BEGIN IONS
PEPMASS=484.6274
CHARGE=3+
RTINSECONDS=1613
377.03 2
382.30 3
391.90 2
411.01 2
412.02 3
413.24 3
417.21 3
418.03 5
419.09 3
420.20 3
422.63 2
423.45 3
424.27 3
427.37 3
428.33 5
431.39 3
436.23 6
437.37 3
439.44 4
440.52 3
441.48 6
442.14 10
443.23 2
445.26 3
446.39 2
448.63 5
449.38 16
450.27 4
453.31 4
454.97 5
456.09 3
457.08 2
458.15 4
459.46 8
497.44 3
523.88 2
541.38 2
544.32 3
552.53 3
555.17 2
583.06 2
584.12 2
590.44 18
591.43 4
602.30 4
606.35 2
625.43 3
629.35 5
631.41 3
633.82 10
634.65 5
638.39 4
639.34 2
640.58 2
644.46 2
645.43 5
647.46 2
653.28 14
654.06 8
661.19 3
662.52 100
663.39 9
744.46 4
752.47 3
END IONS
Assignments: y6 = 645.43, y7 = 744.46, y11(2+) = 590.44, y12(2+) = 633.82, y13(2+) = 662.52, y13(3+) or b6-17 = 442.14
Best candidate: GAGSGELK[Label:13C(6)15N(2)]VTVK[Label:13C(6)15N(2)]GPK[Label:13C(6)15N(2)]
Probability: 99%
Mods: a heavy SILAC label on K8, a heavy SILAC label on K12 and a heavy SILAC label on K15
Theoretical neutral mass: 1450.8570 Da
Explained intensity: 40%
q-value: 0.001
Observed mass: 1450.860 Da

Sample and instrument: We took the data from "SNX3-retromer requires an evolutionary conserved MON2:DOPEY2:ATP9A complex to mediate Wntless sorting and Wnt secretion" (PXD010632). Species sampled: Homo sapiens. The study identifies interaction partners of the retromer-associated sorting nexin SNX3 in human cells to understand how SNX3-retromer sorts the Wnt chaperone Wntless. GFP, GFP-SNX3 and GFP-SNX12 expressing RPE-1 cells were SILAC-labelled, immunoisolated with GFP traps, pooled and analysed together in one multiplexed LC-MS/MS dataset. The sample: strain: RPE-1; material: cell lysate; extract: GFP nanotrap immunoprecipitation; silac channels: GFP (light), GFP-SNX3 (medium), GFP-SNX12 (heavy). Digestion: trypsin. How were the spectra acquired? On LTQ Orbitrap Velos, using CID. Fragment masses are of low resolution, good to about 0.5 m/z.